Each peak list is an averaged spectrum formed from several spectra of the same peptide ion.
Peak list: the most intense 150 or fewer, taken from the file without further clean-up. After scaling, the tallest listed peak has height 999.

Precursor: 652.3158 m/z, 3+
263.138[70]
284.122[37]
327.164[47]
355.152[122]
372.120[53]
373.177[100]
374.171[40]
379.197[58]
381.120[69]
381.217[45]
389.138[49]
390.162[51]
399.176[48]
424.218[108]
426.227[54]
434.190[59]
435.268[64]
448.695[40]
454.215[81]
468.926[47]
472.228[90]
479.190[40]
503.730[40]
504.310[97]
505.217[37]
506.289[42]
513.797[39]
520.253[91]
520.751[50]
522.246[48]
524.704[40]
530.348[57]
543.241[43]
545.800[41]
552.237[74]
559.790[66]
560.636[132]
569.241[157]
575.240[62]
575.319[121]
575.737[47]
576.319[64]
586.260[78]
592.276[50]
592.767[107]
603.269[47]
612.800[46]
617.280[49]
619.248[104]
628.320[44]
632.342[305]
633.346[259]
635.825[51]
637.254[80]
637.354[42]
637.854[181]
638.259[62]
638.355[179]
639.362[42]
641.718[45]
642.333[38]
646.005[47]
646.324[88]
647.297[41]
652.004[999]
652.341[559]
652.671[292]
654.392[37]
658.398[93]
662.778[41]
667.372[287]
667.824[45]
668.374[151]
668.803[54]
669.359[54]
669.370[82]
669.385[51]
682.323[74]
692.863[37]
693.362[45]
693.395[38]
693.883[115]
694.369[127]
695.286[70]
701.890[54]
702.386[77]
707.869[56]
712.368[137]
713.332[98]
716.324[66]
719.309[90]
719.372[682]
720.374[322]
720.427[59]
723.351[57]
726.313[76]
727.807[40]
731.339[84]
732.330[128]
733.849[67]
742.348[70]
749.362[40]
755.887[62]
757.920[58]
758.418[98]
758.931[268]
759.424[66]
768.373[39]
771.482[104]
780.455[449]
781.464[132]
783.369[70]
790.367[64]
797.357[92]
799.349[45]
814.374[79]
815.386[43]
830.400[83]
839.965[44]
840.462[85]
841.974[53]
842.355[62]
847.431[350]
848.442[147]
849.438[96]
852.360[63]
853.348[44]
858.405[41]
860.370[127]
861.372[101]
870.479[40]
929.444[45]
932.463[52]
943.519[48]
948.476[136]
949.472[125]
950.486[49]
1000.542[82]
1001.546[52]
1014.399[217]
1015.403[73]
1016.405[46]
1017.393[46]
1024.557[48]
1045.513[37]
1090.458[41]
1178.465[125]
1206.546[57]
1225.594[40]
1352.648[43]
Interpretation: ETAAVMQEFTQSGGVRPF (confidence 99%)
Order not fixed by the main ion series: E1-A4, G14-R16, P17-F18
Ion assignments: [(263.14, "y2+"), (284.12, "b3-H2O+"), (355.15, "b4-H2O+"), (373.18, "b4+"), (389.14, "int(MQE)"), (424.22, "y8++"), (454.22, "b5-H2O+"), (472.23, "b5+"), (575.32, "y5+"), (576.32, "y5+ iso1"), (603.27, "b6+"), (612.80, "y11++"), (632.34, "y6+"), (633.35, "y6+ iso1"), (646.32, "p-H2O+++"), (667.82, "y12-H2O++"), (713.33, "b7-H2O+"), (719.37, "y7+"), (720.37, "y7+ iso1"), (731.34, "b7+"), (733.85, "y13-NH3++"), (742.35, "y13++"), (783.37, "y14-NH3++"), (830.40, "y8-NH3+"), (842.36, "b8-H2O+"), (847.43, "y8+"), (848.44, "y8+ iso1"), (849.44, "y8+ iso2"), (860.37, "b8+"), (861.37, "b8+ iso1"), (948.48, "y9+"), (949.47, "y9+ iso1"), (950.49, "y9+ iso2"), (1090.46, "b10-H2O+"), (1206.55, "y11-H2O+"), (1352.65, "y12+")]

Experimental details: Sampled organism(s): Zea mays. Tandem mass spectra were obtained by CID.